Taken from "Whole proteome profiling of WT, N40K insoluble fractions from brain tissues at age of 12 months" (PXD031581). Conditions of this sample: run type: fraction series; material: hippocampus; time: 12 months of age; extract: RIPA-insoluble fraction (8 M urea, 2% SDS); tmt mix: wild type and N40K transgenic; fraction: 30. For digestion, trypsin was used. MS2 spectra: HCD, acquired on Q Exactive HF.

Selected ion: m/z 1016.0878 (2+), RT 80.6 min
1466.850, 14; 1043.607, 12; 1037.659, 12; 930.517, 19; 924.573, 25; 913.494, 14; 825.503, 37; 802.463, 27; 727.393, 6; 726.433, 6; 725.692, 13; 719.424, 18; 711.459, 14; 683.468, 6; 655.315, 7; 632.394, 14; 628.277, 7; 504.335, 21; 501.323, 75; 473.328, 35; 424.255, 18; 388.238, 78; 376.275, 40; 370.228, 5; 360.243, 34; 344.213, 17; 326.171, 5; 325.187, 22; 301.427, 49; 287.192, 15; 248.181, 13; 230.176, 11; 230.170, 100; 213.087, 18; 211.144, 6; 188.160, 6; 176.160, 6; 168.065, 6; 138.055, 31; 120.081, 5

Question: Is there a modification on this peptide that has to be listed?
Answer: Yes, the peptide has a TMT 6/10/11-plex tag on the N-terminus, oxidation on M10 and a TMT 6/10/11-plex tag on K14.

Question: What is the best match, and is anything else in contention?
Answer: [+229.1629]-GTLPLNVIQM[+15.9949]SQQK[+229.1629], 99%

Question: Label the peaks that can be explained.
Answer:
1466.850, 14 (y11-CH4SO); 1043.607, 12 (y7-CH4SO); 1037.659, 12 (b8); 930.517, 19 (y6-CH4SO); 924.573, 25 (b7); 913.494, 14 (unassigned); 825.503, 37 (b6); 802.463, 27 (y5-CH4SO); 727.393, 6 (unassigned); 726.433, 6 (unassigned); 725.692, 13 (unassigned); 719.424, 18 (y4); 711.459, 14 (b5); 683.468, 6 (a5); 655.315, 7 (unassigned); 632.394, 14 (y3); 628.277, 7 (unassigned); 504.335, 21 (y2); 501.323, 75 (b3); 473.328, 35 (a3); 424.255, 18 (int PLNV); 388.238, 78 (b2); 376.275, 40 (y1); 370.228, 5 (b2-H2O); 360.243, 34 (a2); 344.213, 17 (unassigned); 326.171, 5 (unassigned); 325.187, 22 (int PLN); 301.427, 49 (unassigned); 287.192, 15 (b1); 248.181, 13 (unassigned); 230.176, 11 (unassigned); 230.170, 100 (whole tag); 213.087, 18 (unassigned); 211.144, 6 (int LP); 188.160, 6 (unassigned); 176.160, 6 (unassigned); 168.065, 6 (unassigned); 138.055, 31 (unassigned); 120.081, 5 (unassigned)

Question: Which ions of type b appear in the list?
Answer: b1, b2, b3, b5, b6, b7 and b8.

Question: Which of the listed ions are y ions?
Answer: y1, y2, y3 and y4.

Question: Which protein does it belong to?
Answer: Protein shisa-6 (Shisa6, Q3UH99), residues 364 to 377.

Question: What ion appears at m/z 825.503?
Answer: That's b6 at m/z 825.503, in other words the first 6 residues (GTLPLN), charge 1+.